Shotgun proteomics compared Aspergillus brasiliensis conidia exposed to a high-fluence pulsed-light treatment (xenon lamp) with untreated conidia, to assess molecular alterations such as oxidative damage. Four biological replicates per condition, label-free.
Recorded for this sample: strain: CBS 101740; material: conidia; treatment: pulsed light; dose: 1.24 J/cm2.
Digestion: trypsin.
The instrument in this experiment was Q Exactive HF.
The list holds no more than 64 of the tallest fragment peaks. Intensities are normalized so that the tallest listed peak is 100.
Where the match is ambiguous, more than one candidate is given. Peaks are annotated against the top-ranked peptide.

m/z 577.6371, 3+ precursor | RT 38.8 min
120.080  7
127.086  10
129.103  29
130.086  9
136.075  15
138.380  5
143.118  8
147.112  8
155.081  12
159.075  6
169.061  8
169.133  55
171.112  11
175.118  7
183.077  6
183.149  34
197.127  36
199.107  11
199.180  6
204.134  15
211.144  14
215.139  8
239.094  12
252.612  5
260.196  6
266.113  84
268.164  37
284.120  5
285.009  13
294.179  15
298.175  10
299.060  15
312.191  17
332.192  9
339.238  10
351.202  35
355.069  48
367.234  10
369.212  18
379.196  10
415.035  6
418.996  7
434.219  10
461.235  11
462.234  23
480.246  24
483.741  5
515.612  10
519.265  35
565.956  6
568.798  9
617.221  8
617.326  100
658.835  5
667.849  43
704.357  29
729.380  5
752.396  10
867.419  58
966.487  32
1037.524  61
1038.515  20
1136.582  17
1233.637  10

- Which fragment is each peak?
  m/z 147.112: y1
m/z 204.134: y2
m/z 332.192: y3
m/z 461.235: y4
m/z 704.357: y6
m/z 867.419: y7
m/z 434.219: y7²⁺
m/z 966.487: y8
m/z 483.741: y8²⁺
m/z 1037.524: y9
m/z 519.265: y9²⁺
m/z 1136.582: y10
m/z 568.798: y10²⁺
m/z 1233.637: y11
m/z 617.326: y11²⁺
m/z 667.849: y12²⁺
m/z 515.612: y14³⁺
m/z 284.120: b3
m/z 129.103: y1-H2O
m/z 130.086: y1-NH3
m/z 169.061: b2-H2O
m/z 266.113: b3-H2O
m/z 379.196: b4-H2O
m/z 480.246: b5-H2O
m/z 159.075: a2
m/z 127.086: internal GP-CO
m/z 143.118: internal VA-CO
m/z 155.081: internal GP
m/z 169.133: internal PV-CO
m/z 171.112: internal VA
m/z 183.149: internal PL-CO
m/z 197.127: internal PV
m/z 199.107: internal TP
m/z 211.144: internal PL
m/z 215.139: internal LT
m/z 268.164: internal GPL
m/z 294.179: internal PLT-H2O
m/z 298.175: internal TPV
m/z 312.191: internal PLT
m/z 367.234: internal PVAV
m/z 369.212: internal GPLT
m/z 136.075: Imm-Y

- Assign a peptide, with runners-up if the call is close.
  EGPLTPVAVYKDEQGK
Chance of being right: 99%